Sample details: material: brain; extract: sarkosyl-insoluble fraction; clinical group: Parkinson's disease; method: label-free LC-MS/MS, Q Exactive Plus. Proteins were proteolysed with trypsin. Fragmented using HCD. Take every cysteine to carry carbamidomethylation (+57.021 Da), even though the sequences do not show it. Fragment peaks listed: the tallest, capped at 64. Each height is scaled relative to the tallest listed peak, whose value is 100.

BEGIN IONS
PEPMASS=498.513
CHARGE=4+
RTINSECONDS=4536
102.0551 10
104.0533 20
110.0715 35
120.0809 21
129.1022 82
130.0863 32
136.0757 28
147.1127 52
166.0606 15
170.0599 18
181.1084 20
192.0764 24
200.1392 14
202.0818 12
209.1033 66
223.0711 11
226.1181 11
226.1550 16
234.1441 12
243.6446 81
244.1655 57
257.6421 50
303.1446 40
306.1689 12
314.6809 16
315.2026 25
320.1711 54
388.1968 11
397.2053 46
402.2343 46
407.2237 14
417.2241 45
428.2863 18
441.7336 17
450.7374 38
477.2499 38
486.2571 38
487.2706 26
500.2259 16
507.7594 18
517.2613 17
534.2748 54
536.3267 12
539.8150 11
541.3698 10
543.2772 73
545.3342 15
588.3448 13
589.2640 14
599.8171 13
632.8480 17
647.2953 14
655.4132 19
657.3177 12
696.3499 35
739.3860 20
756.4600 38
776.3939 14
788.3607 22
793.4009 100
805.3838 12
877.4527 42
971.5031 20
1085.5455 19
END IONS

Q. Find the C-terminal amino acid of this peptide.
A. Lysine, symbol K.

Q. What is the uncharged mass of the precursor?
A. With 1.00728 as the proton mass, (m/z − 1.00728) × 4 = 1990.023 Da.

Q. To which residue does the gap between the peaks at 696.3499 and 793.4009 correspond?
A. Gap of 97.0510 observed, consistent with residue mass 97.0528 for proline (P).

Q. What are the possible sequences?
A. {"AHTSRFISANLPCNKFK": 0.99}

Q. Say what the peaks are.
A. imm. H (110.0715) | imm. F (120.0809) | y1-H2O (129.1022) | y1-NH3 (130.0863) | y1 (147.1127) | a2 (181.1084) | b2 (209.1033) | y6++ (397.2053) | b7++ (407.2237) | b8-H2O++ (441.7336) | b8++ (450.7374) | b9-H2O++ (477.2499) | b9++ (486.2571) | internal PCNK (500.2259) | b10-H2O++ (534.2748) | b10++ (543.2772) | b11++ (599.8171) | internal PCNKF (647.2953) | y5 (696.3499) | y6 (793.4009) | b9 (971.5031) | b10 (1085.5455)
Further peaks fit a co-eluting peptide: YRPPPQTNLLAPK, charge 3, m/z 498.95; its peaks: y2 (244.1655) | y3 (315.2026) | b2 (320.1711) | b3 (417.2241) | y4 (428.2863) | y5 (541.3698) | y6 (655.4132) | b6 (739.3860) | y7 (756.4600)